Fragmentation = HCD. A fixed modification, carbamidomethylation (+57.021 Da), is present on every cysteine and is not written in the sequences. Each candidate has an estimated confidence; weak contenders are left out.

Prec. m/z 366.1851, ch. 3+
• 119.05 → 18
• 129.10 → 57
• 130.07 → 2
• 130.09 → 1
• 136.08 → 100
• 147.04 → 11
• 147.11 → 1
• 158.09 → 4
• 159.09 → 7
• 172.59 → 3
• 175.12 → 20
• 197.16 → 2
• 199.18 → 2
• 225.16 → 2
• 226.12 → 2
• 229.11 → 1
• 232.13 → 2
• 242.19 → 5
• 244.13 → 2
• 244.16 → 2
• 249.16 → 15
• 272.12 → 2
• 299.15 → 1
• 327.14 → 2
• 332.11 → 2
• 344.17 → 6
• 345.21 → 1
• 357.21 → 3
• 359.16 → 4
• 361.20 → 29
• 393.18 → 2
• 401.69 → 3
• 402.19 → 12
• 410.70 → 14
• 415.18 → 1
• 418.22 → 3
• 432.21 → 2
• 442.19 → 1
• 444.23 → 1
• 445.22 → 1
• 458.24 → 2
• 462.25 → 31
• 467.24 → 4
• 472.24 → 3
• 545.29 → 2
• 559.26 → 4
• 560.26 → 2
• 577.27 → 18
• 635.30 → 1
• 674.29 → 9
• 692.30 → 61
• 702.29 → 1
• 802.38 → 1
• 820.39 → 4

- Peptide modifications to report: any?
  Yes, it carries deamidation on N4.

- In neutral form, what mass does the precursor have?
  The value is 1095.533 Da, the product of (m/z − 1.00728) and 3.

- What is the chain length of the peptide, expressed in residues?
  It contains 8 residues.

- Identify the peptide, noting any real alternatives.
  #1 YLKN(deam)DTWR, 0.99

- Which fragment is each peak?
  - 136.08: imm. Y
- 692.30: y5
- 462.25: y3
- 361.20: y2
- 175.12: y1
- 577.27: y4
- 249.16: a2
- 410.70: y6++
- 402.19: y6-NH3++
- 674.29: y5-H2O
- 159.09: imm. W
- 344.17: y2-NH3
- 242.19: internal LK
- 820.39: y6
- 467.24: y7++
- 359.16: internal KN(deam)D
- 559.26: y4-H2O
- 158.09: y1-NH3
- 401.69: y6-H2O++
- 472.24: internal LKN(deam)D
- 357.21: internal LKN(deam)
- 172.59: y2-NH3++
- 332.11: internal N(deam)DT
- 244.13: internal KN(deam)
- 458.24: y7-H2O++
- 444.23: y3-H2O
- 802.38: y6-H2O
- 445.22: y3-NH3
- 635.30: b5

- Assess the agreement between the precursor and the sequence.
  The theoretical m/z is 366.1856, which gives an error of -1.3 ppm.

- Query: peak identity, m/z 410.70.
  At m/z 410.70 the ion is y6++, which denotes the last 6 residues (KNDTWR), charge 2+.

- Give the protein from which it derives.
  Chymotrypsin-C (CTRC, Q99895), residues 49 to 56.